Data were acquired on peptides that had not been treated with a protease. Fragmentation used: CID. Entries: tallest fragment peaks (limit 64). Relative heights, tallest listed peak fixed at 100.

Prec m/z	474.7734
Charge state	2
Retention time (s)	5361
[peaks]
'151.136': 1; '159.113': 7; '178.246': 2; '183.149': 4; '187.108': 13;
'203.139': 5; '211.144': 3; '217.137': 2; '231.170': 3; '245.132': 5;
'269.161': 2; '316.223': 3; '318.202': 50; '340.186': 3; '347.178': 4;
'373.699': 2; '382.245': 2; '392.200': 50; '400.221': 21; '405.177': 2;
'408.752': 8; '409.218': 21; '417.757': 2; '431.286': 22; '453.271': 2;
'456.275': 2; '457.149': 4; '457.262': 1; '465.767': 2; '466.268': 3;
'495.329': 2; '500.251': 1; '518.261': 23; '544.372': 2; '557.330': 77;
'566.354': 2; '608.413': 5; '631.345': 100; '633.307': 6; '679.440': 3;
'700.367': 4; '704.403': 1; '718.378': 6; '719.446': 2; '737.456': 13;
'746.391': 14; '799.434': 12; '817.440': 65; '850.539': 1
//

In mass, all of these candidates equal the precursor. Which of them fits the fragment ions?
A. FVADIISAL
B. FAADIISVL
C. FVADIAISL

Answer: B (FAADIISVL). b and y ions matched to peaks: 2 for A, 9 for B and 1 for C.

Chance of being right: 0.99
Assigned peaks: 159.113 SV-CO internal, 187.108 SV internal, 231.170 y2, 318.202 y3, 405.177 b4, 431.286 y4, 465.767 precursor-H2O++, 500.251 b5-H2O, 518.261 b5, 544.372 y5, 631.345 b6, 700.367 b7-H2O, 718.378 b7, 799.434 b8-H2O, 817.440 b8
Probably mixed in: MLFPGSIAL (2+), giving 203.139 y2, 245.132 b2, 316.223 y3, 392.200 b3, 557.330 y6, 633.307 b6, 704.403 y7, 746.391 b7